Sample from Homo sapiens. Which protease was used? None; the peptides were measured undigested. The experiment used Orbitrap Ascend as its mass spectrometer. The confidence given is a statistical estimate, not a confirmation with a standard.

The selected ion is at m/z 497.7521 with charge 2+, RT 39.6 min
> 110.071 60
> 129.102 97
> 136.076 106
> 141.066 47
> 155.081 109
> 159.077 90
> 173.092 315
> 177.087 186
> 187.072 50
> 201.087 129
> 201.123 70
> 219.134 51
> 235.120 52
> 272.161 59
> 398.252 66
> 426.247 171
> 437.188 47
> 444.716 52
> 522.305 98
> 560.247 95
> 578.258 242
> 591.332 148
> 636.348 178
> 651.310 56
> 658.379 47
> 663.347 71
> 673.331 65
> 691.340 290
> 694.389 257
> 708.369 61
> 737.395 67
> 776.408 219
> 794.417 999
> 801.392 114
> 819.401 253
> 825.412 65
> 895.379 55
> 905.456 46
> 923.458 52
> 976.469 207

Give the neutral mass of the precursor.
The calculation (m/z − 1.00728) × 2 returns 993.490 Da.

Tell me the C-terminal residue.
Residue: valine (V).

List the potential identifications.
AEGTNFRTV (99%)

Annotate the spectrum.
y2 +TV	219.134
y4 +FR	522.305
y5 +N	636.348
y6 +T	737.395
y7 +G	794.417
y8 +E	923.458
b2 +AE	201.087
y2-H2O	201.123
y7-H2O	776.408
y8-H2O	905.456
a2	173.092
int GT-H2O	141.066
int GT	159.077
int EG	187.072

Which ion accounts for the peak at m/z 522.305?
It is y4 at m/z 522.305: the last 4 residues (FRTV), charge 1+.

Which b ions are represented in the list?
b2.

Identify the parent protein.
Programmed cell death 6-interacting protein (PDCD6IP, Q8WUM4), residues 490 to 498.

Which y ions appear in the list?
y2, y4, y5, y6, y7 and y8.